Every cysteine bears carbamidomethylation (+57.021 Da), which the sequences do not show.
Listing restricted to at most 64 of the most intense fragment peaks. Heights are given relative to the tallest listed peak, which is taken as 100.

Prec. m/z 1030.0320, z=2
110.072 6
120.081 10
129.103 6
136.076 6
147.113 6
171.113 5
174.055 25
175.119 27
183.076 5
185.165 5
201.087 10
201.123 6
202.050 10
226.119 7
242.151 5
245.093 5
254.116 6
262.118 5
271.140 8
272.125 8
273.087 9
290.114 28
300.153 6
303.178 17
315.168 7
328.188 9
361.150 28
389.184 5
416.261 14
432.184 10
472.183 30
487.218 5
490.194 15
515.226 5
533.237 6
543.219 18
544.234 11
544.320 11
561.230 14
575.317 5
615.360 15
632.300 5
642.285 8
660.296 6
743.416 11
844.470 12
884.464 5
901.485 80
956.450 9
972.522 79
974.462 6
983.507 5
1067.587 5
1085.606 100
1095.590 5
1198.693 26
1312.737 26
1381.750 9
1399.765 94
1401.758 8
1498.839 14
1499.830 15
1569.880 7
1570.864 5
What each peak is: 171.113 internal AV; 175.119 y1+; 183.076 b2-H2O+; 201.087 b2+; 242.151 internal QI; 254.116 b3-H2O+; 262.118 internal AW(+31.99)-CO; 272.125 b3+; 290.114 internal AW(+31.99); 303.178 y2+; 315.168 internal SNI; 361.150 internal AAW(+31.99); 389.184 internal W(+31.99)AV; 416.261 y3+; 472.183 b4-H2O+; 490.194 b4+; 533.237 a5+; 543.219 b5-H2O+; 544.320 y4+; 561.230 b5+; 615.360 y5+; 632.300 a6+; 642.285 b6-H2O+; 660.296 b6+; 743.416 y6+; 844.470 y7+; 884.464 y8-NH3+; 901.485 y8+; 956.450 b9-H2O+; 972.522 y9+; 974.462 b9+; 1067.587 y10-H2O+; 1085.606 y10+; 1198.693 y11+; 1312.737 y12+; 1381.750 y13-H2O+; 1399.765 y13+; 1498.839 y14+; 1499.830 y14+ iso1; 1569.880 y15+
Peptide matches: {"EAAW(+31.99)AVSNILAGTQAQIQR": 0.90}
PTMs: dioxidation on W4; Formula: C88H143N27O30; Precursor error: +0.0 ppm; Intensity explained: 81%; Backbone bonds with an ion: 17 of 18; From protein: Importin subunit alpha (LOC118280503, A0A2H1VR97); Residues: 338-356

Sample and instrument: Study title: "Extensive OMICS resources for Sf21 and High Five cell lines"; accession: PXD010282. The study's record names Spodoptera frugiperda and Trichoplusia ni. Sample details: strain: Sf21; material: cells; extract: tryptic peptides, high pH reversed-phase prefractionated; method: MaxQuant Andromeda peak list, HCD FTMS. Protease for the digest: trypsin. Fragment peaks have been charge-reduced to 1+ wherever their charge could be determined.